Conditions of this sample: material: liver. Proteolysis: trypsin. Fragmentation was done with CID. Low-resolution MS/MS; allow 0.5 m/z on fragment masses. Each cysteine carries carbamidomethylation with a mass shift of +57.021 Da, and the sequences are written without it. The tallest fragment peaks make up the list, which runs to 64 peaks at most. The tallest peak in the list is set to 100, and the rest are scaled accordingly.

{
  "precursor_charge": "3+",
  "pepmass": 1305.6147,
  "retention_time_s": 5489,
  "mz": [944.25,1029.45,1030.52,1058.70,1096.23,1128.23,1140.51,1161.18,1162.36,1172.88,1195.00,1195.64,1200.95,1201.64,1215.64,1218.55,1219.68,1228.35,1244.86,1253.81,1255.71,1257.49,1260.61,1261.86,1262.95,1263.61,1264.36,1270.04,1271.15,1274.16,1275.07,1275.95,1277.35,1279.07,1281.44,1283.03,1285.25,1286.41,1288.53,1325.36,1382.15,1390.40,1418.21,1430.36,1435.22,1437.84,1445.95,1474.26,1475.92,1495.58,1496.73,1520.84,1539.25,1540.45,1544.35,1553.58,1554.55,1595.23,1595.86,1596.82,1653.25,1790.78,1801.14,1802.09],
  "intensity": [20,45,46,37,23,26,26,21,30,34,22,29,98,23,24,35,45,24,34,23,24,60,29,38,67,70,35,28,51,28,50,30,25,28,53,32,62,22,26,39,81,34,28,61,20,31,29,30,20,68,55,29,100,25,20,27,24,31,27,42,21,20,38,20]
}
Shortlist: {"GAWPSILLSVQN[+0.9840]VIDCGNAGSCEGGNDLPVWEYAHK": "65%", "GAWPSILLSVQNVIDCGNAGSCEGGNDLPVWEYAHK via the M+1 peak": "5%"}
Either deamidation, or the instrument picked a heavier isotope.
Measured neutral mass: 3913.822 Da
Ion assignments, taking the likeliest candidate: y8+ at 1029.45; y21++ at 1161.18; y33+++ at 1200.95; b23++ at 1215.64; y22++ at 1218.55; y10+ at 1257.49; y23++ at 1275.07; y25++ at 1382.15; y26++ at 1445.95; y27++ at 1495.58; y28++ at 1539.25; y29++ at 1595.86; y33++ at 1801.14